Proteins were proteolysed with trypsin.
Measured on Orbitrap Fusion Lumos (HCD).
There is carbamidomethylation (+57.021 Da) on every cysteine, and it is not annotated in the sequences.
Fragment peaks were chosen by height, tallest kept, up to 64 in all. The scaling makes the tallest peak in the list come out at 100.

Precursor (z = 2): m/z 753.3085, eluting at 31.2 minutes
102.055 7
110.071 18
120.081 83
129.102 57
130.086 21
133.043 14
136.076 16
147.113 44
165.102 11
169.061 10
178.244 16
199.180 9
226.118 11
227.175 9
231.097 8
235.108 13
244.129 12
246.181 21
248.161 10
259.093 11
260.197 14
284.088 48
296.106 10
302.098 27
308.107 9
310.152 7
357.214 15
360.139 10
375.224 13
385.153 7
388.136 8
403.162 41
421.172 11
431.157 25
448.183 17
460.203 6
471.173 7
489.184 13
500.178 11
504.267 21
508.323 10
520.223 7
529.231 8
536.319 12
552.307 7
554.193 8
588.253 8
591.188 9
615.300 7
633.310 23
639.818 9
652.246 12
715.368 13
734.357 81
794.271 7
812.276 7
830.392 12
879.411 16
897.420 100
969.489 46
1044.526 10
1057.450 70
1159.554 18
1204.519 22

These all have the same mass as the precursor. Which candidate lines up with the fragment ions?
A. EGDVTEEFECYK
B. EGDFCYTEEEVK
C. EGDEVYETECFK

Option: B; peptide: EGDFCYTEEEVK.

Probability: 99%
Annotation: {"y1": 147.113, "y2": 246.181, "y3": 375.224, "y4": 504.267, "y5": 633.310, "y6": 734.357, "y7": 897.420, "y8": 1057.450, "y8^2": 529.231, "y9": 1204.519, "b3": 302.098, "y1-18": 129.102, "y1-17": 130.086, "y3-18": 357.214, "y5-18": 615.300, "y7-18": 879.411, "y8-18^2": 520.223, "b2-18": 169.061, "b3-18": 284.088, "b4-18": 431.157, "b5-18": 591.188, "a1": 102.055, "TE internal": 231.097, "EE internal": 259.093, "FC internal": 308.107, "TEE internal": 360.139, "EEE internal": 388.136, "FCY internal": 471.173, "TEEE internal": 489.184, "CYTE internal": 554.193, "Imm-F": 120.081, "Imm-C(cam)": 133.043, "Imm-Y": 136.076}